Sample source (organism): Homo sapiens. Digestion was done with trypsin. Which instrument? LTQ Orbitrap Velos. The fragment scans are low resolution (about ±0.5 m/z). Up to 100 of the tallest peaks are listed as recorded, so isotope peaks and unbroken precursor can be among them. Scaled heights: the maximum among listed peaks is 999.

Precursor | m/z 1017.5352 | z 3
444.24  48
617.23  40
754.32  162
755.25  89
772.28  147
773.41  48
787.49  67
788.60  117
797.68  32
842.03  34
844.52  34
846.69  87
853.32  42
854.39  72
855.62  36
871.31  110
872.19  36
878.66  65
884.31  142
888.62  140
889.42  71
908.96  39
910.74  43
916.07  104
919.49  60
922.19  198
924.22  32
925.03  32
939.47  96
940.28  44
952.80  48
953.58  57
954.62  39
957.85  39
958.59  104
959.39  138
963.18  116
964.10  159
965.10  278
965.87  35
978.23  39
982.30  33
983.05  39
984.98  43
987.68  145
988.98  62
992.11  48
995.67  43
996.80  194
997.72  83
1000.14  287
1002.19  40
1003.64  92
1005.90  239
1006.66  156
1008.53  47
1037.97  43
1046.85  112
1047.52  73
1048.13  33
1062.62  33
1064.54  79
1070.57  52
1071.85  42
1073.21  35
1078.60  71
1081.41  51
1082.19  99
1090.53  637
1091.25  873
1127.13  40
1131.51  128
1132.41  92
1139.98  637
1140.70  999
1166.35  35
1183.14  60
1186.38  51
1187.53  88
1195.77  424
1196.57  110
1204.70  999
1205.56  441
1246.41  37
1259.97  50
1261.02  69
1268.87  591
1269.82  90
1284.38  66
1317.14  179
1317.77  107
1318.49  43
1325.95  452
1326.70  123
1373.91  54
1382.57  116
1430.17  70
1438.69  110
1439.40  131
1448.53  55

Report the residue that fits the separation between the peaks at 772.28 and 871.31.
Taking the difference yields 99.03, in agreement with valine (V), residue mass 99.07.

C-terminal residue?
R, arginine.

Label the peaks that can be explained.
- y3, 444.24
- b7-18, 754.32
- b7-18 isotope, 755.25
- b7, 772.28
- b7 isotope, 773.41
- y6, 787.49
- b8-17, 854.39
- b8, 871.31
- b8 isotope, 872.19
- y23^3+, 884.31
- y24^3+, 922.19
- y16^2+, 939.47
- b9, 958.59
- y25^3+, 965.10
- y17-18^2+, 987.68
- y17^2+, 996.80
- y19^2+, 1090.53
- y20^2+, 1139.98
- y21-18^2+, 1195.77
- y21^2+, 1204.70
- y22^2+, 1268.87
- y23^2+, 1325.95
- y24^2+, 1382.57
- b26^2+, 1438.69

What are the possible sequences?
SAELNKEVSTNTAMIQTSKTEITELRR
Posterior probability: 0.99
Not ruled out: -

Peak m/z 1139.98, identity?
The ion y20^2+ accounts for m/z 1139.98: the last 20 residues (VSTNTAMIQTSKTEITELRR), charge 2+.

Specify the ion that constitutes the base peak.
The m/z 1204.70 peak is y21^2+, meaning the last 21 residues (EVSTNTAMIQTSKTEITELRR), charge 2+.

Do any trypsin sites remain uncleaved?
Yes: after K6, K19 and R26 (3 in all).